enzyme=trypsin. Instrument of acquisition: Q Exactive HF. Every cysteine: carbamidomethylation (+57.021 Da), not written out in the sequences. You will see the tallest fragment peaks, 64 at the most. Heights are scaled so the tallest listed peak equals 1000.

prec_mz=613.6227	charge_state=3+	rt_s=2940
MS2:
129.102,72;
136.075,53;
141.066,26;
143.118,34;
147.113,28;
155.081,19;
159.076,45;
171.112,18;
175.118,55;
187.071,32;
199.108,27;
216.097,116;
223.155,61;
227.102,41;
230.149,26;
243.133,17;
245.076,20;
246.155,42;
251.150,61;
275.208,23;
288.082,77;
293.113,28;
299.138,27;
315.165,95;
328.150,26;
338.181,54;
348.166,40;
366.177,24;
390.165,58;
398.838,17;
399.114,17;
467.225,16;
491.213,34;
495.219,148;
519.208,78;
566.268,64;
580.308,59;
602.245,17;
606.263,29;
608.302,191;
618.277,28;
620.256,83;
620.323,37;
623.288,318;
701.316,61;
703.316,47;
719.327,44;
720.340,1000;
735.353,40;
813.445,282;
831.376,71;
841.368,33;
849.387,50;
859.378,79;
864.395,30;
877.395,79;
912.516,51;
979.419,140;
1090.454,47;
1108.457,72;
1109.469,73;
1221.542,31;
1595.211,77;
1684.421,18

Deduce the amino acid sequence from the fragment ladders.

At charge 3+, a precursor m/z of 613.6227 gives a neutral mass of 1837.846 Da.

Stepping through the y ions from the C-terminus, beginning from water plus a proton (19.018):
y1 175.118: +156.100 = R
y2 338.181: +163.063 = Y
y4 566.268: +228.087 = a gap (could be M + P, or N + N, in either order)
y5 623.288: +57.020 = G
y6 720.340: +97.052 = P
y7 849.387: +129.047 = E
Taking the last y ion from MH+ leaves 989.47 = an unresolved gap

We read the b series from the N-terminus, starting from a proton (1.007):
b2 199.108: +198.101 = a gap (could be P + T, in either order)
b3 328.150: +129.042 = E
b4 491.213: +163.063 = Y
b5 620.256: +129.043 = E
b6 719.327: +99.071 = V
b8 877.395: +158.068 = a gap (could be A + S, or G + T, in either order)

b 877.395 plus y 849.387 differs from the neutral mass plus two protons by 113.08 = L/I

Combined: {198.101}EYEV{158.068}LEPG{228.087}YR. These steps give only the mass of each gap. L stands for leucine or isoleucine, which have the same mass.

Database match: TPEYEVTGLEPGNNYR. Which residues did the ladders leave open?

- TP: calculated 198.100, observed 198.101
- TG: calculated 158.069, observed 158.068
- NN: calculated 228.086, observed 228.087
Total: 1837.848 Da calculated, 1837.846 Da from the precursor.

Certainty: 0.99
Assignments: imm(Y) 136.075, int TG-H2O 141.066, int PG 155.081, int TG 159.076, a2 171.112, y1 175.118, b2 199.108, int PE 227.102, int LE 243.133, int EY 293.113, b3 328.150, y2 338.181, int PEY 390.165, b4 491.213, int PEYE 519.208, y4 566.268, b5-H2O 602.245, y5-NH3 606.263, int PEYEV 618.277, b5 620.256, y5 623.288, b6-H2O 701.316, y6-NH3 703.316, b6 719.327, y6 720.340, y7-H2O 831.376, y7 849.387, b8-H2O 859.378, b8 877.395
Another precursor seems to contribute: HIDELFGEDGDLEDEDDETKK, charge 4, m/z 613.02; its peaks: y1 147.113, b2 251.150, y2 275.208, b3 366.177, b4 495.219, b5 608.302, y5 620.323, y6 735.353, y7 864.395, y8 979.419, y9 1108.457, y10 1221.542